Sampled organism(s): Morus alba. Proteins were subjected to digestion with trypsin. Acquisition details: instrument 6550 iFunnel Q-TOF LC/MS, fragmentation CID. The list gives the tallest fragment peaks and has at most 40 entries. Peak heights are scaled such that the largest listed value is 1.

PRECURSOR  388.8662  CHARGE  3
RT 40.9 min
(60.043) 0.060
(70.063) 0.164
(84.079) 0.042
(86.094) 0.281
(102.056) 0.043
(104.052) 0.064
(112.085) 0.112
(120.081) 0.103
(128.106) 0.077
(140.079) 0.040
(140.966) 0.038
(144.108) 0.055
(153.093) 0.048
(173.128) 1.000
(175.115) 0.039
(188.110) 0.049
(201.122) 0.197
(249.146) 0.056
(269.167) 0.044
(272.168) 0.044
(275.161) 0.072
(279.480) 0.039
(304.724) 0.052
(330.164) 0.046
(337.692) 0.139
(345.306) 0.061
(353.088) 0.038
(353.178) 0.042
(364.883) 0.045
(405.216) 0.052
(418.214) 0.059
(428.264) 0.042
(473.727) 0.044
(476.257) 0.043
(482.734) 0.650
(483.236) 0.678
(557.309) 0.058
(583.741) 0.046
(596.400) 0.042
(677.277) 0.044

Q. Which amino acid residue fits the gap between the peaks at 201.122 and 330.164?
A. The match is glutamate (E): gap 129.042, residue mass 129.043.

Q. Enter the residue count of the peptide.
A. It contains 9 residues.

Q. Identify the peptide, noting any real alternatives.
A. SIEFMERPR
Est. probability: 95%

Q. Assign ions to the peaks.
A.
- y2, 272.168
- y4, 557.309
- y6²⁺, 418.214
- y7²⁺, 482.734
- b2, 201.122
- b3, 330.164
- y7-H2O²⁺, 473.727
- a1, 60.043
- a2, 173.128
- imm(P), 70.063
- imm(L/I), 86.094
- imm(M), 104.052
- imm(R-NH3), 112.085
- imm(F), 120.081
- y7²⁺ iso1, 483.236